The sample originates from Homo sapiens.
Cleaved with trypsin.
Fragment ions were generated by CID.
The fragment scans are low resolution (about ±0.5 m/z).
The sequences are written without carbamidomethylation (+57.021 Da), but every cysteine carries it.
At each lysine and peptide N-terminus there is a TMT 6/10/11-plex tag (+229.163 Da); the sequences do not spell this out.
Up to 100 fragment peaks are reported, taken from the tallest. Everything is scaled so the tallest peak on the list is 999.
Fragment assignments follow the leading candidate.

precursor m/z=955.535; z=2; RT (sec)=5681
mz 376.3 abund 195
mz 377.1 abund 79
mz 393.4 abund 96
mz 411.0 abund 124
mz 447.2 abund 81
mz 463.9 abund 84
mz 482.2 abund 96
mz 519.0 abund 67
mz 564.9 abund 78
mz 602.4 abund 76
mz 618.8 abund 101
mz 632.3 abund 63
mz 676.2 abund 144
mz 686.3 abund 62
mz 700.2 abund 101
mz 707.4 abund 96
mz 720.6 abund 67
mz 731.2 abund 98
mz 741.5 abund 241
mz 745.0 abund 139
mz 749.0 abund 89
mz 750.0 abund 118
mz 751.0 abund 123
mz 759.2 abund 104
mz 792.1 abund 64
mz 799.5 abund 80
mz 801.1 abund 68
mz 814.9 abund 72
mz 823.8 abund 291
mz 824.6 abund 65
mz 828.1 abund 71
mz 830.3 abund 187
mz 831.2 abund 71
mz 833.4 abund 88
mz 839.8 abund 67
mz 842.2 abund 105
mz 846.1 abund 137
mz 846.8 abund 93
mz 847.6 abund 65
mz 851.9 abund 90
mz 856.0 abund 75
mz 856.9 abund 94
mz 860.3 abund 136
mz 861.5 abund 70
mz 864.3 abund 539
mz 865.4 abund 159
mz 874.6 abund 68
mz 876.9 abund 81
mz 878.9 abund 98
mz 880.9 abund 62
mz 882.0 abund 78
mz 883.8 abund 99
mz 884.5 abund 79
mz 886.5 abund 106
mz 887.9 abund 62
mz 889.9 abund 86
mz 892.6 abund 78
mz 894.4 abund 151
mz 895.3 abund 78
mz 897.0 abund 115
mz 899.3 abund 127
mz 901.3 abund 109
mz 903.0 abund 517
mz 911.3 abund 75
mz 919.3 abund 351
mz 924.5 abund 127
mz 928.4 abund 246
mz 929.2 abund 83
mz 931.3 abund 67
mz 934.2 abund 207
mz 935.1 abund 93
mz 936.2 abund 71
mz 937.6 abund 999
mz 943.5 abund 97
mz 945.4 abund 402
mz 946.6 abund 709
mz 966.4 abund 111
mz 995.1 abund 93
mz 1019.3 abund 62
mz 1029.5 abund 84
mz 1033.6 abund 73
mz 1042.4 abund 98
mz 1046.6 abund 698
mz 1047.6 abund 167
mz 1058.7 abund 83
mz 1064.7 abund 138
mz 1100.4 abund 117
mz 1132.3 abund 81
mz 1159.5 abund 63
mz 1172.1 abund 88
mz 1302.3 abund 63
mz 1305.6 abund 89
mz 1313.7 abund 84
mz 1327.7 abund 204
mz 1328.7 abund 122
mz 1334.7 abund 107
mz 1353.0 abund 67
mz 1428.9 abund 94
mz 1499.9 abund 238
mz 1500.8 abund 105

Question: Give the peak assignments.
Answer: 411.0 = y4; 482.2 = y5 +A; 864.3 = y9; 676.2 = b3 +FLW; 945.4 = b6 +GIV; 1046.6 = b7 +T; 1327.7 = b10 +PLA; 1428.9 = b11 +T; 1499.9 = b12 +A; 1159.5 = y12-H2O; 946.6 = parent-H2O++; 865.4 = y9 iso1; 1047.6 = b7 iso1; 1328.7 = b10 iso1; 1500.8 = b12 iso1

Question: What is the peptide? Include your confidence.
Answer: FLWGIVTPLATAFGTS
How sure: 0.99

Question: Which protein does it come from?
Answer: Neutral amino acid transporter B(0) (SLC1A5, Q15758), residues 336 to 351.

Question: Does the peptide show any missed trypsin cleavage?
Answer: No, none.